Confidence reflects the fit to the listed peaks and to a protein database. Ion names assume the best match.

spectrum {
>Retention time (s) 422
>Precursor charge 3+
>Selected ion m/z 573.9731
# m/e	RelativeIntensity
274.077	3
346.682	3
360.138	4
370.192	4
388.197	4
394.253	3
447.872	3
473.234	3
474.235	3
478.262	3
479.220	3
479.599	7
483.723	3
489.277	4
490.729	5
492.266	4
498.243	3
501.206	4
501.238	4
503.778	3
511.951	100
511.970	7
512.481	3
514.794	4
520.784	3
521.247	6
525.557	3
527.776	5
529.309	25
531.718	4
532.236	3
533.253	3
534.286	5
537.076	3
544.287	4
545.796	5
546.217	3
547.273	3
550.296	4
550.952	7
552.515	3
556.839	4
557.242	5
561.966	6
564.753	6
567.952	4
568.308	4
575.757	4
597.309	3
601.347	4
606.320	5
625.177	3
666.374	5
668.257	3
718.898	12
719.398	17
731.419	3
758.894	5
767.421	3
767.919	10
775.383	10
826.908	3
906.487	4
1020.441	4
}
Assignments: 479.599 -> y13^3, 511.951 -> y14^3, 527.776 -> b10^2, 529.309 -> y5, 550.296 -> y15^3, 568.308 -> precursor-NH3^3, 597.309 -> y11-H2O^2, 606.320 -> y11^2, 666.374 -> y6, 718.898 -> y13^2, 719.398 -> y13^2 isotope, 767.421 -> y14^2
Putative peptide: ADPPKAHVTHHPISGR, 0.90
Elemental formula: C75H118N26O21
Theoretical neutral mass: 1718.8965 Da
Precursor error: +0.6 ppm
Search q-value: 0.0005
Measured neutral mass: 1718.897 Da

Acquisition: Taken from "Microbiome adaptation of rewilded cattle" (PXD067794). The sample was obtained from Bos taurus. Digestion of the proteins employed trypsin. Acquisition was done on timsTOF Pro.